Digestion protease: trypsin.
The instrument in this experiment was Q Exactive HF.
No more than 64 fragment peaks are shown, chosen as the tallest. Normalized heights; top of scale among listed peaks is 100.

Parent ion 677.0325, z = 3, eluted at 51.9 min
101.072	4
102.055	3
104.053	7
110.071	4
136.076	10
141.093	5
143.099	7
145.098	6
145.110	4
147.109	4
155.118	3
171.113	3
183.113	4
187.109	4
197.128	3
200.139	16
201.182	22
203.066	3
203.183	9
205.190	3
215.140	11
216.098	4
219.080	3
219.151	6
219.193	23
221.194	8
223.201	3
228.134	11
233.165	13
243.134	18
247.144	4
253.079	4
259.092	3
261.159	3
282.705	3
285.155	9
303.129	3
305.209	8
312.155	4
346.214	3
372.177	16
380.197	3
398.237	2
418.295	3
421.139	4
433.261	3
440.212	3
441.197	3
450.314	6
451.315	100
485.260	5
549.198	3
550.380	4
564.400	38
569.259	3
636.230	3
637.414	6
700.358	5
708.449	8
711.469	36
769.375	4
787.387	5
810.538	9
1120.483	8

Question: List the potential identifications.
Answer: LEELSQSMSDVVFLK(itraq8) (99%)

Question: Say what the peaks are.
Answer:
451.315	y1+
564.400	y2+
282.705	y2++
711.469	y3+
810.538	y4+
243.134	b2+
372.177	b3+
485.260	b4+
700.358	b6+
787.387	b7+
1120.483	b10+
769.375	b7-H2O+
215.140	a2+
203.066	int. SD
216.098	int. SQ
219.080	int. SM
219.151	int. VF-CO
233.165	int. FL-CO
247.144	int. VF
259.092	int. EE
261.159	int. FL
303.129	int. SQS
346.214	int. VVF
421.139	int. SMSD
101.072	imm(Q)
102.055	imm(E)
104.053	imm(M)

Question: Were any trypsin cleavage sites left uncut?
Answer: Count: 0.

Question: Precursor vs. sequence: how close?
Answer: We calculate m/z 677.0325, so the error is 0.0 ppm.

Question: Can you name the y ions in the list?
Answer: y1, y2, y3 and y4.

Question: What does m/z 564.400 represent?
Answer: The peak at m/z 564.400 is y2+: the last 2 residues (LK), charge 1+.